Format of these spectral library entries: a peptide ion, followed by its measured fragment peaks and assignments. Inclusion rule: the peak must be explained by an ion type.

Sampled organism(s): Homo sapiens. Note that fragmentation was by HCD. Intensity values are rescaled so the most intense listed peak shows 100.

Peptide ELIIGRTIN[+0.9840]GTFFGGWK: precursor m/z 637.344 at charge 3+
102.055 10 a1+
120.081 53 imm(F)
129.102 21 y1-H2O+
130.086 13 y1-NH3+
147.113 29 y1+
159.092 29 imm(W)
199.181 20 int. LI-CO
215.139 95 a2+
225.124 13 b2-H2O+
227.176 8 int. LI
243.134 52 b2+
333.193 12 y2+
338.208 15 b3-H2O+
356.218 7 b3+
390.213 8 y3+
428.264 7 int. IGRT
447.236 24 y4+
594.305 17 y5+
712.362 10 y13-H2O++
712.863 10 y13-H2O++ 13C
721.365 98 y13++
741.367 10 y6+
768.903 8 y14-H2O++
777.907 100 y14++
834.450 53 y15++
899.442 26 y8+
1014.469 22 y9+
Assignment confidence: 0.99

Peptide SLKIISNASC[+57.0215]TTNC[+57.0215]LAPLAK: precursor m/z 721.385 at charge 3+
129.103 71 y1-H2O+
130.087 6 y1-NH3+
133.043 21 imm(C(cam))
147.113 16 y1+
173.129 16 a2+
200.139 4 y2-H2O+
201.124 8 b2+
218.150 29 y2+
262.086 4 int. C[+57.0215]T
273.120 6 int. SNA
369.730 6 b7-H2O++
386.721 4 y7++
414.253 4 b8++
428.288 100 y4+
442.304 28 b4+
457.770 4 b9++
499.325 36 y5+
555.387 17 b5+
612.408 31 y6+
703.837 5 y13++
756.464 7 b7+
772.437 24 y7+
775.871 4 b14++
827.495 13 b8+
886.485 34 y8+
987.534 30 y9+
1088.576 21 y10+
Assignment confidence: 0.99